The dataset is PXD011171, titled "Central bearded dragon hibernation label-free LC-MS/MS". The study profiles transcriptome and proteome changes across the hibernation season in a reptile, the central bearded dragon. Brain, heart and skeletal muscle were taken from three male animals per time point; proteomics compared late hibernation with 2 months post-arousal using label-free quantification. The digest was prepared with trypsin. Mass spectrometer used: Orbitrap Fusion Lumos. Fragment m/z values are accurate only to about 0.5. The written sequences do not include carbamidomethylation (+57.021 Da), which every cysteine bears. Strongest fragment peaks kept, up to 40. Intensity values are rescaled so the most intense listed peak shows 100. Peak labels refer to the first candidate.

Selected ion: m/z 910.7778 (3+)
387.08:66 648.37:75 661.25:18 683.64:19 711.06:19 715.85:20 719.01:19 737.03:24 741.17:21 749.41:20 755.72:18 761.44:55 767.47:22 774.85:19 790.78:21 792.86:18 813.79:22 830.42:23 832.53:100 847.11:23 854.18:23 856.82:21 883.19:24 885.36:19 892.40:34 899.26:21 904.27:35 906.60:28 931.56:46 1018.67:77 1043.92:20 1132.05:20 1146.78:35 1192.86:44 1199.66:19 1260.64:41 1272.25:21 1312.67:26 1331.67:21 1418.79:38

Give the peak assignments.
832.53 -> y8, 1018.67 -> y10, 648.37 -> y6, 761.44 -> y7, 931.56 -> y9, 1192.86 -> y22^2+, 1260.64 -> y12, 1418.79 -> y14, 904.27 -> y17^2+, 1146.78 -> y11, 1312.67 -> b10, 856.82 -> b14^2+, 1331.67 -> y13, 1199.66 -> b9, 792.86 -> b13^2+

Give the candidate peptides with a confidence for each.
WCTDVFDKFISANQSVALGETVSR - 99%

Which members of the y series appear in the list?
y6, y7, y8, y9, y10, y11, y12, y13, y14, y17 and y22.

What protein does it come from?
Heat shock 70 kDa protein 12A isoform X1 (HSPA12A, A0ABM5G1R5), residues 559 to 582.